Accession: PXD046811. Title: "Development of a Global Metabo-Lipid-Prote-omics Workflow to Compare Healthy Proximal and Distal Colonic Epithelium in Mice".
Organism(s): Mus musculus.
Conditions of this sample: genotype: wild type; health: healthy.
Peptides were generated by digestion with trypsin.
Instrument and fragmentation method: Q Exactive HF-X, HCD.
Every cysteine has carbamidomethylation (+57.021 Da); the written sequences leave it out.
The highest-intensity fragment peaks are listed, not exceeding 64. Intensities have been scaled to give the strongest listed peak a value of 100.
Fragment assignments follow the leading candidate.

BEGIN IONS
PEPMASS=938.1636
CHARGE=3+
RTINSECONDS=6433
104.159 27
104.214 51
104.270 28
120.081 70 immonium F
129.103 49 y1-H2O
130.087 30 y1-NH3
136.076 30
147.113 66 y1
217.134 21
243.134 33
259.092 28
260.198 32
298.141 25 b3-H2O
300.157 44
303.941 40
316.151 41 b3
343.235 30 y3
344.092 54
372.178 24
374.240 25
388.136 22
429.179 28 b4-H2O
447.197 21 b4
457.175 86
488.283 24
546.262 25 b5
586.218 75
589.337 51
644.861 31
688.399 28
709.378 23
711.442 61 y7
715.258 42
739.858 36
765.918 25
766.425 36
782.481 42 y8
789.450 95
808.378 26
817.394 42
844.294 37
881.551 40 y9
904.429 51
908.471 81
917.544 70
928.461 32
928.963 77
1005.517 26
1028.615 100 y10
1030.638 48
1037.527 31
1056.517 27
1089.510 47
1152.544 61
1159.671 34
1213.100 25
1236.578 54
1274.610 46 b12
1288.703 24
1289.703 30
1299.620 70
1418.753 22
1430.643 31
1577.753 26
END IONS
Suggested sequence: DSLMVLSDKNGNPLNSVFVAPAVTPVK (high)
Precursor error: -5.4 ppm; Bonds covered: 10 of 26; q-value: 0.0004; From protein: Cyclic GMP-AMP phosphodiesterase SMPDL3A (Smpdl3a, P70158); Residues: 294-320; Organism: Mus musculus